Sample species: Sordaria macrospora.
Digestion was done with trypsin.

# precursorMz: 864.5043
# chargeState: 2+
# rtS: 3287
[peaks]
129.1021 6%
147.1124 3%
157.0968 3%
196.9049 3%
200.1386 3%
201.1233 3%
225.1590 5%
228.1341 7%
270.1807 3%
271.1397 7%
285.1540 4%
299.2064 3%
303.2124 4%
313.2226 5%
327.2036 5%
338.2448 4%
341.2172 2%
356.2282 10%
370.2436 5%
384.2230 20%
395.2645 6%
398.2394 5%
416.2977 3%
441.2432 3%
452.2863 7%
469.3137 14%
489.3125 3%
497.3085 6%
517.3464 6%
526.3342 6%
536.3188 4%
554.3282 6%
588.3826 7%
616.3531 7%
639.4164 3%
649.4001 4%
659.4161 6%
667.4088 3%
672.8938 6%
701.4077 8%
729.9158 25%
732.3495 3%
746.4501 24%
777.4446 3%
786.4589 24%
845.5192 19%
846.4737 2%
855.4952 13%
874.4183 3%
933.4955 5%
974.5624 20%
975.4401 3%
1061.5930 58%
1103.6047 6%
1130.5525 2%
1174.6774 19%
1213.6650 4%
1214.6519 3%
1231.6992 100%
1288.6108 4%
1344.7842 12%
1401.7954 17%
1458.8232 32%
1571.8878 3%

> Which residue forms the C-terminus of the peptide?
K = lysine.

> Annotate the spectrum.
y1 at 147.1124, y2 at 303.2124, y3 at 416.2977, y4 at 517.3464, y5 at 588.3826, y6 at 659.4161, y7 at 746.4501, y8 at 845.5192, y9 at 974.5624, y10 at 1061.5930, y11 at 1174.6774, y12 at 1231.6992, y12 2+ at 616.3531, y13 at 1344.7842, y13 2+ at 672.8938, y14 at 1401.7954, y14 2+ at 701.4077, y15 at 1458.8232, y15 2+ at 729.9158, y16 2+ at 786.4589, b2 at 157.0968, b3 at 270.1807, b4 at 327.2036, b5 at 384.2230, b6 at 497.3085, b7 at 554.3282, b8 at 667.4088, b7-H2O at 536.3188, b8-H2O at 649.4001, a2 at 129.1021, a4 at 299.2064, a5 at 356.2282, a6 at 469.3137, a7 at 526.3342, a8 at 639.4164, precursor-H2O 2+ at 855.4952, internal LS at 201.1233, internal IGG at 228.1341, internal GGIG at 285.1540, internal IGGI at 341.2172

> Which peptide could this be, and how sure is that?
* GVIGGIGLSEVSAATIRK: 0.99

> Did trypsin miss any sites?
1, C-terminal to R17.